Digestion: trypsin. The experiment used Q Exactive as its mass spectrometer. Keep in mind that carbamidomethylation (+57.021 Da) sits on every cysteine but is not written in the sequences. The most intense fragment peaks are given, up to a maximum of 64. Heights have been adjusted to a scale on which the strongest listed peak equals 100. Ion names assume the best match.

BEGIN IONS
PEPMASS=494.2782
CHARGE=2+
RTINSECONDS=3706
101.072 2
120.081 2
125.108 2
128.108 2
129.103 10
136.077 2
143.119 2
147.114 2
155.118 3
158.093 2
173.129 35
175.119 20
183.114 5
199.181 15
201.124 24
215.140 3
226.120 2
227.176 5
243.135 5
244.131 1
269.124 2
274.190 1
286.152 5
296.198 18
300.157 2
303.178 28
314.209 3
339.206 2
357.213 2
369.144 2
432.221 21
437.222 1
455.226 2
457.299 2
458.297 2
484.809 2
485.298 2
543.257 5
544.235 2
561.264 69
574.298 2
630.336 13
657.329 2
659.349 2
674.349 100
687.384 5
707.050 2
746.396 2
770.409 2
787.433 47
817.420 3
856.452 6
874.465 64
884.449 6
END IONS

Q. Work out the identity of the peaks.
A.
101.07	Q immonium
158.09	y1-NH3
173.13	a2
175.12	y1
183.11	b2-H2O
199.18	internal-II-CO
201.12	b2
215.14	internal-IE-CO
227.18	internal-II
243.14	internal-IE
286.15	y2-NH3
296.20	b3-H2O
303.18	y2
314.21	b3
432.22	y3
543.26	y4-H2O
544.24	y4-NH3
561.26	y4
674.35	y5
770.41	y6-NH3
787.43	y6
856.45	y7-H2O
874.47	y7

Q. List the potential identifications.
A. LSIIEEQR [almost certain, 99%]

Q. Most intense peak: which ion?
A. What appears at m/z 674.349 is y5, namely the last 5 residues (IEEQR), charge 1+.

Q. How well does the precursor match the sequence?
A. Calculated m/z 494.2771 implies an error of +2.2 ppm.